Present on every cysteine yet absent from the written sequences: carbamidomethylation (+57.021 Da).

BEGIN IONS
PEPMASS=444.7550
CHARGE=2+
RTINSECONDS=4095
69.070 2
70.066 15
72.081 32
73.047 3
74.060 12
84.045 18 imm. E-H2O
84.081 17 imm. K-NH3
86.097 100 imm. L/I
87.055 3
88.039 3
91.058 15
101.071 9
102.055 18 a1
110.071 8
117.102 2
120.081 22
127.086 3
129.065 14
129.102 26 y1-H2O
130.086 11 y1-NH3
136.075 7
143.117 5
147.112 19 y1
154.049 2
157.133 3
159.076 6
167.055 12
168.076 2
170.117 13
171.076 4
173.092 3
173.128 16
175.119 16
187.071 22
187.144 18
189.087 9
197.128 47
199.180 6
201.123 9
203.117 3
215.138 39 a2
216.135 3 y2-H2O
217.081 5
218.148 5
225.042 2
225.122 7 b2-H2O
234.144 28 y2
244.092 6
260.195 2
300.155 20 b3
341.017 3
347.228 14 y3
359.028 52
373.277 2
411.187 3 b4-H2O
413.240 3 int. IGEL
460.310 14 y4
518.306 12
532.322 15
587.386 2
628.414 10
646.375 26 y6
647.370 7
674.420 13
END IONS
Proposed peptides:
- EIGELLSK (confidence 0.99)
Matched intensity: 43%
Backbone bonds with an ion: 6 of 7
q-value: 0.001
Taxon: Mytilus edulis
Residues whose order the peaks leave open: E1-I2

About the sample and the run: Material from Mytilus edulis was analysed. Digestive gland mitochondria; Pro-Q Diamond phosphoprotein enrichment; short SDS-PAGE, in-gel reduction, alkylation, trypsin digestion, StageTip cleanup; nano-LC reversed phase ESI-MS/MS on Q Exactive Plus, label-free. Experimental condition: material: digestive gland mitochondria; extract: phosphoprotein enrichment; treatment: normoxic control. The digestion used trypsin.